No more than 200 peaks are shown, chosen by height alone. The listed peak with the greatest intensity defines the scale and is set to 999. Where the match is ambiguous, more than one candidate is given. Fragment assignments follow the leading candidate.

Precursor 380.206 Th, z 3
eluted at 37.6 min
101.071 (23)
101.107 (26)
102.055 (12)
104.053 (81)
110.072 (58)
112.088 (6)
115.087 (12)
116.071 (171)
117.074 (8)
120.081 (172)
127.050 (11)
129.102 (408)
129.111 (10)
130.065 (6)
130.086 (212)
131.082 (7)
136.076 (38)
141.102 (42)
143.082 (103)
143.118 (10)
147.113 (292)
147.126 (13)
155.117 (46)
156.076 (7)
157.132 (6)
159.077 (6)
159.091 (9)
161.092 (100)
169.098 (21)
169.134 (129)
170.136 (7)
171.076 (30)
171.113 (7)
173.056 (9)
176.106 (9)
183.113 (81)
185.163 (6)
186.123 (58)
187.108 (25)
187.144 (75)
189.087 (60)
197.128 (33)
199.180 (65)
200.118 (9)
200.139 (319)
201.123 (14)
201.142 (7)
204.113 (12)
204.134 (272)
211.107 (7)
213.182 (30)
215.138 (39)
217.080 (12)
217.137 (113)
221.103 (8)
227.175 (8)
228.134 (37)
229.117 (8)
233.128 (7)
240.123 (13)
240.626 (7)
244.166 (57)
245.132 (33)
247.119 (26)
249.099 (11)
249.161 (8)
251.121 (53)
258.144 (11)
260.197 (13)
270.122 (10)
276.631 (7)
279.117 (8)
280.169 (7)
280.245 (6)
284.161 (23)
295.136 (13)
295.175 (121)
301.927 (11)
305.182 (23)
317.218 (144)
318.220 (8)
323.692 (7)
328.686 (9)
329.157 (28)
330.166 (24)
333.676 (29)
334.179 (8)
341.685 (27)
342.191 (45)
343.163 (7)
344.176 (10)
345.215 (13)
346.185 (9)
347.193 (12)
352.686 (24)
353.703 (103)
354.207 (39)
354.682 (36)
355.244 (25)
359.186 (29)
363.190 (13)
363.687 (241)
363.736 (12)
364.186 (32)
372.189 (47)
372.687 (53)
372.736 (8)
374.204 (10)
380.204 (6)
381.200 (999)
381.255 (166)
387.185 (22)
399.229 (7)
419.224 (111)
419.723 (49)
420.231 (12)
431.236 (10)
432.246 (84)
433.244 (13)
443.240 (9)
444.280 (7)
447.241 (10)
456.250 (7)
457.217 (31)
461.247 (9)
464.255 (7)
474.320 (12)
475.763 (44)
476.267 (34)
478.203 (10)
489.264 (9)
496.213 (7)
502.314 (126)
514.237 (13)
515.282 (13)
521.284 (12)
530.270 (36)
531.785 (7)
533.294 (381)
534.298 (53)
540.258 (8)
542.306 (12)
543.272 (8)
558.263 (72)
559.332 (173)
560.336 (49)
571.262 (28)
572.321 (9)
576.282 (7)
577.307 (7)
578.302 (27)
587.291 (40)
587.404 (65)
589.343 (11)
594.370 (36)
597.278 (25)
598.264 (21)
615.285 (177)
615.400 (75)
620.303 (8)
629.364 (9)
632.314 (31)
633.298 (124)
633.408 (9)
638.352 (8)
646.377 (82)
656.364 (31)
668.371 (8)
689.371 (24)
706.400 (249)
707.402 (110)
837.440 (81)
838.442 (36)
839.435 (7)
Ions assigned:
147.113	y(1)
502.314	y(4)
559.332	y(5)
280.169	y(5)++
706.400	y(6)
353.703	y(6)++
837.440	y(7)
419.224	y(7)++
475.763	y(8)++
189.087	b(2)
129.102	y(1)-H2O
130.086	y(1)-NH3
200.139	y(2)-H2O
201.123	y(2)-NH3
542.306	y(5)-NH3
689.371	y(6)-NH3
171.076	b(2)-H2O
284.161	b(3)-H2O
161.092	a(2)
374.204	precursor-H2O+++
380.204	precursor+++
342.191	internal GQR
101.071	imm(Q)
101.107	imm(K)
104.053	imm(M)
112.088	imm(R-NH3)
120.081	imm(F)
201.142	y(2)-H2O 13C
354.207	y(6)++ 13C
419.723	y(7)++ 13C
476.267	y(8)++ 13C
560.336	y(5) 13C
707.402	y(6) 13C
838.442	y(7) 13C
Suggested sequence: STLMFGQRAK
Posterior probability: 99%
Could also be: none in contention
Calculated mass: 1137.5965 Da; Explained intensity: 35%; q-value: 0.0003; Measured neutral mass: 1137.596 Da

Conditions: Organism(s): Mus musculus. The sample: strain: C57BL/10J; extract: SDS lysate, MED FASP LysC and trypsin digest. Digested with trypsin. Precursors were fragmented using HCD; instrument: Q Exactive HF.